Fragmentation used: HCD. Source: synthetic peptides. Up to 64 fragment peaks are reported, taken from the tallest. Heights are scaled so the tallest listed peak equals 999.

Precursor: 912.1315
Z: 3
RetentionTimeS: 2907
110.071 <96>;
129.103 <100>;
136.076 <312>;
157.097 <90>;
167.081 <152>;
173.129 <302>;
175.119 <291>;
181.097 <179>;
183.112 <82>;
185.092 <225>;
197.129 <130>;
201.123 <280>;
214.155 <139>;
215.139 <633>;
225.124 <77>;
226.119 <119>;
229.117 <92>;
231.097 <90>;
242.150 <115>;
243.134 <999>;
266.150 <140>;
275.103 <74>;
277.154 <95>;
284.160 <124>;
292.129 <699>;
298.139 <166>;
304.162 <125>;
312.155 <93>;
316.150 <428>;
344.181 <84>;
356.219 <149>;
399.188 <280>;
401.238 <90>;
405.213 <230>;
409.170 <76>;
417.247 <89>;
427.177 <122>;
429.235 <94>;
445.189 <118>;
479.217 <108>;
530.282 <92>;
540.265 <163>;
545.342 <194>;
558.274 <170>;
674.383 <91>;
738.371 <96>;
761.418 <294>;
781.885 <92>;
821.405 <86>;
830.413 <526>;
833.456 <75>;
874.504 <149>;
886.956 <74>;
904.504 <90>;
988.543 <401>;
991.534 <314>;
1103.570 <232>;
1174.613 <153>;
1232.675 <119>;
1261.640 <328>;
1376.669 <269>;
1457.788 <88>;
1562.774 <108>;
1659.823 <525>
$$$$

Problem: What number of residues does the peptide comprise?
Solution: 24 residues long.

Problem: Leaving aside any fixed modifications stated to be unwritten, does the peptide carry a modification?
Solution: No modifications to list.

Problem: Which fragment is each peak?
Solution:
m/z 243.13: b2+
m/z 292.13: internal-YQ
m/z 215.14: a2+
m/z 830.41: y15++
m/z 1659.82: y15+
m/z 316.15: internal-LSD
m/z 988.54: y8+
m/z 1261.64: y11+
m/z 136.08: imm Y
m/z 173.13: internal-LS-CO
m/z 761.42: y6+
m/z 175.12: y1+
m/z 399.19: internal-PSVD
m/z 201.12: internal-LS
m/z 1376.67: y12+
m/z 1103.57: y9+
m/z 405.21: internal-IYQ
m/z 185.09: internal-PS
m/z 545.34: y4+
m/z 558.27: b5+
m/z 298.14: internal-LSD-H2O
m/z 540.27: b5-H2O+
m/z 1174.61: y10+
m/z 167.08: internal-PS-H2O
m/z 356.22: b3+
m/z 874.50: y7+
m/z 266.15: internal-PSV-H2O
m/z 214.16: internal-QI-CO
m/z 304.16: y2+
m/z 284.16: internal-PSV
m/z 242.15: internal-QI
m/z 1562.77: y14+
m/z 479.22: internal-SDIY
m/z 738.37: y13++
m/z 277.15: internal-IY
m/z 429.24: internal-LSDI
m/z 229.12: internal-DI
m/z 781.89: y14++
m/z 530.28: a5+
m/z 674.38: y5+
m/z 157.10: internal-PS-CO
m/z 417.25: y3+
m/z 821.41: y15-H2O++
m/z 183.11: internal-LS-H2O
m/z 225.12: b2-H2O+
m/z 886.96: y16++

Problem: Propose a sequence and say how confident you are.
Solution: LELSDIYQIPSVDSADNLSEKLER (prob. 99%)

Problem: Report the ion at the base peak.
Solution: The signal at m/z 243.134 is annotated b2+: the first 2 residues (LE), charge 1+.